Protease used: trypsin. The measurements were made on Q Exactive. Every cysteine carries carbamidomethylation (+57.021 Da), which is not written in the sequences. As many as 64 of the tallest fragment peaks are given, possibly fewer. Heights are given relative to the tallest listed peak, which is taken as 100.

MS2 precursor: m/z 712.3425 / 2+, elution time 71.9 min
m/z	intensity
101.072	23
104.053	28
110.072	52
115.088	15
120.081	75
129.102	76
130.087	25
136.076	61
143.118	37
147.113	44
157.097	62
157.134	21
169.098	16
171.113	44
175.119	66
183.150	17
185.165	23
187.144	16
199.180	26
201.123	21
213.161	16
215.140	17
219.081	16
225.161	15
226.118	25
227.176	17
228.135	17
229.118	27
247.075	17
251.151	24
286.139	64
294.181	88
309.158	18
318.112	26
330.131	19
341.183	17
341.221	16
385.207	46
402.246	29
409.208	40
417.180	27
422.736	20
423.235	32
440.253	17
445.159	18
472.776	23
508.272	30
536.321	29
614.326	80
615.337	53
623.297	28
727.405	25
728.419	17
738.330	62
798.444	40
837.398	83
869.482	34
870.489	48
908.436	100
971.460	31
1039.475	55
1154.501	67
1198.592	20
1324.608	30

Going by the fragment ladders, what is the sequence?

In neutral form, the 2+ precursor at m/z 712.3425 has a mass of 1422.670 Da.

y ions: C-terminus first, starting mass water plus a proton (19.018):
y1 147.113: +128.095 = K
y2 294.181: +147.068 = F
y3 409.208: +115.027 = D
y4 508.272: +99.064 = V
y5 623.297: +115.025 = D
y6 738.330: +115.033 = D
y7 837.398: +99.068 = V
y8 908.436: +71.038 = A
y9 1039.475: +131.039 = M
y10 1154.501: +115.026 = D
y12 1324.608: +170.107 = tentatively A + V, or G + L/I, order unknown
Step from the last y ion to MH+: 99.07 = V

b-ion series, N-terminus onward, starting at 1.007 (a proton):
b ion 157.097: +156.090 = tentatively R, or G + V, order unknown
b ion 385.207: +228.110 = tentatively D + L/I, or E + V, or M + P, order unknown

Joining the ladders at b 157.097 and y 1324.608: 57.02 = G
Joining the ladders at b 157.097 and y 1154.501: 113.09 = L/I

It matches VGLDMAVDDVDFK, which is 1422.670 Da by calculation. Telling L from I takes more than these masses.

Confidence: confident, 99%
Peak annotations:
908.436 y8
294.181 y2
837.398 y7
129.102 a2
120.081 Imm-F
1154.501 y10
286.139 internal-GLD
738.330 y6
157.097 b2
1039.475 y9
385.207 b4
171.113 internal-GL
147.113 y1
409.208 y3
143.118 internal-GL-28
508.272 y4
1324.608 y12
104.053 Imm-M
623.297 y5
417.180 internal-GLDM
229.118 internal-LD
318.112 internal-DMA
130.087 y1-17
201.123 internal-LD-28
330.131 internal-VDD
445.159 internal-DDVD
247.075 internal-DM
219.081 internal-DM-28
Looks chimeric with: IHTLAPQTVSTLAAIPDQVR, 3+, precursor 711.07. Ions: y1 175.119, b2 251.151, y3 402.246, b5 536.321, y5 614.326, y6 727.405, y7 798.444, y8 869.482